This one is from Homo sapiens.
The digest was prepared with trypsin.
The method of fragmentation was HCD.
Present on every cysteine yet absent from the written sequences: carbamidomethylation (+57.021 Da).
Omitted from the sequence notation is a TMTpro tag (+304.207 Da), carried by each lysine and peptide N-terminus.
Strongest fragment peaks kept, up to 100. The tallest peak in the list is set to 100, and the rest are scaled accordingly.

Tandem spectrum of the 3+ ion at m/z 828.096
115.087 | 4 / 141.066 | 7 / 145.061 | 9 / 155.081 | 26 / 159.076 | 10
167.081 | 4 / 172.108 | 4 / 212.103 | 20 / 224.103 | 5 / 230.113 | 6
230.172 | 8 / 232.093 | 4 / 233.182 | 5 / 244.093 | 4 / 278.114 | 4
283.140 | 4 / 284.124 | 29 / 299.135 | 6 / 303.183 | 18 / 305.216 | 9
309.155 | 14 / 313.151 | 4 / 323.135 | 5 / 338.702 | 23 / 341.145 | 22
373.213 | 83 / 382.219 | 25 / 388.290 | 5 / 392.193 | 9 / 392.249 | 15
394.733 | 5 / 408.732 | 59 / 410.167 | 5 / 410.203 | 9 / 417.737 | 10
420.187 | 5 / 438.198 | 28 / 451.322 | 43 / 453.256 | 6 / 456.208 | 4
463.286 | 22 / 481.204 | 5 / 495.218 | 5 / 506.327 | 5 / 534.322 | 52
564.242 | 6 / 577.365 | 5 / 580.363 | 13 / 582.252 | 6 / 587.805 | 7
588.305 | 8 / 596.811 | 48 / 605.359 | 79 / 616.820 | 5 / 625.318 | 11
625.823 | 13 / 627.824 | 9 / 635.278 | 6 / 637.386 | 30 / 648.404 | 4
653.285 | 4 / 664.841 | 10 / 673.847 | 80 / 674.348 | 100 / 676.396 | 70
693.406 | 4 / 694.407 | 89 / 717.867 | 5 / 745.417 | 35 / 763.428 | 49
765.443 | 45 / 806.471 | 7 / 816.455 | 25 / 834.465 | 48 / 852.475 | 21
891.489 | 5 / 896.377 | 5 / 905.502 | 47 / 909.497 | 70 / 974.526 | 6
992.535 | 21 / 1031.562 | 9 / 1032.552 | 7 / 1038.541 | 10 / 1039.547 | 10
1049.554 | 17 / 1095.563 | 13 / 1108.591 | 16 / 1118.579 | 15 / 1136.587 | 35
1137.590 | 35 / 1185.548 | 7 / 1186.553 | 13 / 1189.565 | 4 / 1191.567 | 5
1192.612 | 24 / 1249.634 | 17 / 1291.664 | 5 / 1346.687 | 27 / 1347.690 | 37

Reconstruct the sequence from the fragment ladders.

A neutral mass of 2481.266 Da follows from the precursor at m/z 828.096 with charge 3+.

Reading from the C-terminal end, the y series starts at water plus a proton (19.018):
y1 451.322: +432.304 = K(+304.21)
y2 580.363: +129.041 = E
y3 637.386: +57.023 = G
y4 694.407: +57.021 = G
y5 765.443: +71.036 = A
y6 852.475: +87.032 = S
y7 909.497: +57.022 = G
y8 1038.541: +129.044 = E
y9 1095.563: +57.022 = G
y10 1192.612: +97.049 = P
y11 1249.634: +57.022 = G
y12 1346.687: +97.053 = P
End of the y ladder to MH+: 1135.59 = a gap of unknown composition

b series from the N-terminal end, starting value H+ (1.007):
b1 392.249: +391.242 = S with the terminal +304.21
b2 463.286: +71.037 = A
b3 534.322: +71.036 = A
b4 605.359: +71.037 = A
b5 676.396: +71.037 = A
b6 763.428: +87.032 = S
b7 834.465: +71.037 = A
b8 905.502: +71.037 = A
b9 992.535: +87.033 = S
b10 1049.554: +57.019 = G
b11 1136.587: +87.033 = S

With a calculated mass of 2481.259 Da, SAAAASAASGSPGPGEGSAGGEK is the matched peptide.

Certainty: high
Fragment matches:
  451.32 y(1)
  580.36 y(2)
  637.39 y(3)
  694.41 y(4)
  765.44 y(5)
  852.48 y(6)
  909.50 y(7)
  1038.54 y(8)
  1095.56 y(9)
  1192.61 y(10)
  596.81 y(10)^2+
  1249.63 y(11)
  625.32 y(11)^2+
  1346.69 y(12)
  673.85 y(12)^2+
  392.25 b(1)
  463.29 b(2)
  534.32 b(3)
  605.36 b(4)
  676.40 b(5)
  763.43 b(6)
  834.47 b(7)
  905.50 b(8)
  992.54 b(9)
  1049.55 b(10)
  1136.59 b(11)
  338.70 y(4)-H2O^2+
  417.74 y(6)-H2O^2+
  891.49 y(7)-H2O
  587.81 y(10)-H2O^2+
  664.84 y(12)-H2O^2+
  745.42 b(6)-H2O
  816.46 b(7)-H2O
  974.53 b(9)-H2O
  1118.58 b(11)-H2O
  506.33 a(3)
  577.37 a(4)
  648.40 a(5)
  806.47 a(7)
  1108.59 a(11)
  141.07 AS-H2O internal
  145.06 SG internal
  155.08 PG internal
  159.08 AS internal
  212.10 GPG internal
  230.11 AAS internal
  232.09 SGS internal
  244.09 GEG internal
  284.12 PGE internal
  299.14 GSPG internal
  309.16 PGPG internal
  341.15 GPGE internal
  438.20 PGPGE internal
  495.22 PGPGEG internal
  305.22 intact tag
  588.31 y(10)-H2O^2+ isotope
  625.82 y(11)^2+ isotope
  674.35 y(12)^2+ isotope
  1039.55 y(8) isotope
  1137.59 b(11) isotope
  1347.69 y(12) isotope